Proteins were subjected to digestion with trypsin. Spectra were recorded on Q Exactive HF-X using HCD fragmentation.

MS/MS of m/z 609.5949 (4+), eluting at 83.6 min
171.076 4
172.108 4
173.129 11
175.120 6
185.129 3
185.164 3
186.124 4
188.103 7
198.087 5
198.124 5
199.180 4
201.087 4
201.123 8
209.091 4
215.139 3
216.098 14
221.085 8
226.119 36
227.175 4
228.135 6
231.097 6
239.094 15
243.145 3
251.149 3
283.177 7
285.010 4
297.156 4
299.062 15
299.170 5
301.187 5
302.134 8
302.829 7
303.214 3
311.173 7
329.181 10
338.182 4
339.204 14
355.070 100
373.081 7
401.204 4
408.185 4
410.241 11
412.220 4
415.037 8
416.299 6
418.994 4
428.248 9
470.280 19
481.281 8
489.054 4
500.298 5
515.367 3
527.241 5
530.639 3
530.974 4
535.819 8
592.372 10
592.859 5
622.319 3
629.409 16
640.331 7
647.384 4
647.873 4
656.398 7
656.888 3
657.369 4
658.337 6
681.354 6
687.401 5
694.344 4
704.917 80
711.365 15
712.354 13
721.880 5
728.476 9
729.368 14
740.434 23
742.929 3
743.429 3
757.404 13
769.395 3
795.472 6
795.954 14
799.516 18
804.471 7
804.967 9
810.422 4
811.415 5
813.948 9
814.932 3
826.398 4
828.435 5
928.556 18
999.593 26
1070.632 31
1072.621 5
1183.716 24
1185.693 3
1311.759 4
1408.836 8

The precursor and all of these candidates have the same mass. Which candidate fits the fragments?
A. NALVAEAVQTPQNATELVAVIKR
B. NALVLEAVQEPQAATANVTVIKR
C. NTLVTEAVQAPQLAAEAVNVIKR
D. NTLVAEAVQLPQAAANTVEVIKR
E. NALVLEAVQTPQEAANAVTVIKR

Answer: C
Totals of matched b and y ions: 5 for A, 5 for B, 26 for C, 7 for D and 5 for E.

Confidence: almost certain, 99%
Annotation:
- 175.120: y1 +R
- 303.214: y2 +K
- 416.299: y3 +I
- 515.367: y4 +V
- 629.409: y5 +N
- 728.476: y6 +V
- 799.516: y7 +A
- 928.556: y8 +E
- 999.593: y9 +A
- 500.298: y9^2
- 1070.632: y10 +A
- 535.819: y10^2
- 1183.716: y11 +L
- 1311.759: y12 +Q
- 656.398: y12^2
- 1408.836: y13 +P
- 704.917: y13^2
- 470.280: y13^3
- 740.434: y14^2 +A
- 804.471: y15^2 +Q
- 216.098: b2 +NT
- 329.181: b3 +L
- 428.248: b4 +V
- 658.337: b6 +TE
- 729.368: b7 +A
- 828.435: b8 +V
- 647.384: y12-18^2
- 647.873: y12-17^2
- 795.954: y15-17^2
- 198.087: b2-18
- 311.173: b3-18
- 410.241: b4-18
- 640.331: b6-18
- 711.365: b7-18
- 712.354: b7-17
- 811.415: b8-17
- 188.103: a2
- 301.187: a3
- 173.129: internal VT-28
- 185.129: internal LA
- 198.124: internal PQ-28
- 201.087: internal EA
- 201.123: internal VT
- 215.139: internal TL
- 226.119: internal PQ
- 228.135: internal VQ
- 231.097: internal TE
- 297.156: internal QAP
- 299.170: internal AVQ
- 302.134: internal TEA
- 339.204: internal PQL
- 401.204: internal VTEA
- 804.967: y15^2 13C